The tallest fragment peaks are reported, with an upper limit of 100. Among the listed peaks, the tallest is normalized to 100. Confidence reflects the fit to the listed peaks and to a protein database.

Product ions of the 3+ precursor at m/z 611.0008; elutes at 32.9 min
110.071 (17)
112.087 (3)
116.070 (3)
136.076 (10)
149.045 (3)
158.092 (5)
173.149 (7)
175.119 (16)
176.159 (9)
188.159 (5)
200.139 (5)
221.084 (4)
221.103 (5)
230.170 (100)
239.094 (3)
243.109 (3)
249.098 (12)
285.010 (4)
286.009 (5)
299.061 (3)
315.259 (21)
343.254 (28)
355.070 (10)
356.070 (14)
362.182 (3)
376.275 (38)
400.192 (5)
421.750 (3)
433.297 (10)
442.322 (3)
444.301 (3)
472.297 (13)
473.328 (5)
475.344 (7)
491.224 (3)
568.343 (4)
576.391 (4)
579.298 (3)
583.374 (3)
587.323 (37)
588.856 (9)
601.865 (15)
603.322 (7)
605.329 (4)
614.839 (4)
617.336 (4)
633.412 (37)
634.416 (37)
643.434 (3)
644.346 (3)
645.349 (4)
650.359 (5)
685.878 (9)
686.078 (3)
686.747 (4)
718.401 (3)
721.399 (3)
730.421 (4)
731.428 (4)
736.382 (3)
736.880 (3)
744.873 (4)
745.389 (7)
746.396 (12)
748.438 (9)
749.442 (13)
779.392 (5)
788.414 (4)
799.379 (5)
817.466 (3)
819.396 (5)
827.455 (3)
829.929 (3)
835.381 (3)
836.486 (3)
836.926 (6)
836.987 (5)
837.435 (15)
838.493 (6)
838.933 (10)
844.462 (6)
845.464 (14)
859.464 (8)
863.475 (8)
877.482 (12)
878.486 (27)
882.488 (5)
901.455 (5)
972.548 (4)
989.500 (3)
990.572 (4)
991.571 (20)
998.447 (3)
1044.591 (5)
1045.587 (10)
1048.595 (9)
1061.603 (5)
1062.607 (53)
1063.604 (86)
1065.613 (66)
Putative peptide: (+229.16)-IVERDGLSEAAAQSR (confidence 0.90)
Modified residues: a TMT 6/10/11-plex tag on the N-terminus; Precursor error: +0.4 ppm; Bond coverage: 9 of 14; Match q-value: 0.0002; Protein: Bifunctional coenzyme A synthase (Coasy, Q9DBL7); Precursor neutral mass: 1829.981 Da; Residues the ladder does not order: E3-D5, G6-L7, S8-E9, Q13-S14
Labelled peaks: 175.12 (y1), 603.32 (y6), 819.40 (y8), 989.50 (y10), 744.87 (y14++), 343.25 (b1), 442.32 (b2), 421.75 (b5++), 614.84 (b9++), 650.36 (b10++), 685.88 (b11++), 721.40 (b12++), 158.09 (y1-NH3), 882.49 (b6-NH3), 315.26 (a1), 605.33 (prec-NH3+++), 112.09 (imm R-NH3), 230.17 (tag ion)

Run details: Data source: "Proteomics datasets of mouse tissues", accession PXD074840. Source species: Mus musculus. Experimental condition: strain: C57BL/6N; sex: male and female mixed in TMT set. Enzyme: trypsin. Which instrument and fragmentation? Orbitrap Exploris 240 and HCD.